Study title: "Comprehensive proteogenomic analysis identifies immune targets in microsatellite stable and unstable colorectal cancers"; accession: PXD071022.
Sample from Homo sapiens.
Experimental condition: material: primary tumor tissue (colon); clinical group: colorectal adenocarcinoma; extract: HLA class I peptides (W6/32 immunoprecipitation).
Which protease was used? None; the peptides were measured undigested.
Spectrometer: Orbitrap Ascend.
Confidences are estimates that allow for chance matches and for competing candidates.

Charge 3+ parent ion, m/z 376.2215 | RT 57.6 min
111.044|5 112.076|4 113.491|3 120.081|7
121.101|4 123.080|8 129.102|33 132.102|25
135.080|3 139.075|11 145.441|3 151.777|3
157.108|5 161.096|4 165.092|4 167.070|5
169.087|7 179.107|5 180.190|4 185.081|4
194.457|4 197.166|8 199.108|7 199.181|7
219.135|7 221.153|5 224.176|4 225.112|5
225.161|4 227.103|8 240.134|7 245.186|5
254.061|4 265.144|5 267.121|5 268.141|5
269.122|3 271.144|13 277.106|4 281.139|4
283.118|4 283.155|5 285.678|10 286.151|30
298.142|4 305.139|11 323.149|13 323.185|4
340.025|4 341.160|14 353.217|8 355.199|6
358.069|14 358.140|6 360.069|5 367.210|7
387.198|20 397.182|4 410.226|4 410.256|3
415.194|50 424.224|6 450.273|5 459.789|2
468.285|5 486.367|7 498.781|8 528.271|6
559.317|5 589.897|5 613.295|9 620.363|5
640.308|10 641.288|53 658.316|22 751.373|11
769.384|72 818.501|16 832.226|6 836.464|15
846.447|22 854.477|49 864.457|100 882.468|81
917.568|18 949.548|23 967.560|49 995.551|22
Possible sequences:
1. REEPEKIIL [secure, 99%]
Formula: C50H87N13O16
Theoretical neutral mass: 1125.6394 Da
Precursor mass error: +2.9 ppm
Bonds covered: 6 of 8
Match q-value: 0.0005
From protein: A-kinase anchor protein 13 (AKAP13, Q12802)
Position in protein: 1329-1337
Species: Homo sapiens
Neutral mass: 1125.643 Da
What each peak is: 132.102 y1, 199.108 internal-EP-CO, 227.103 internal-EP, 245.186 y2, 268.141 b2-H2O, 269.122 b2-NH3, 286.151 b2, 355.199 internal-PEK, 387.198 a3, 397.182 b3-H2O, 415.194 b3, 468.285 internal-PEKI, 486.367 y4, 613.295 a5, 641.288 b5, 751.373 b6-H2O, 769.384 b6, 854.477 a7, 864.457 b7-H2O, 882.468 b7, 967.560 a8, 995.551 b8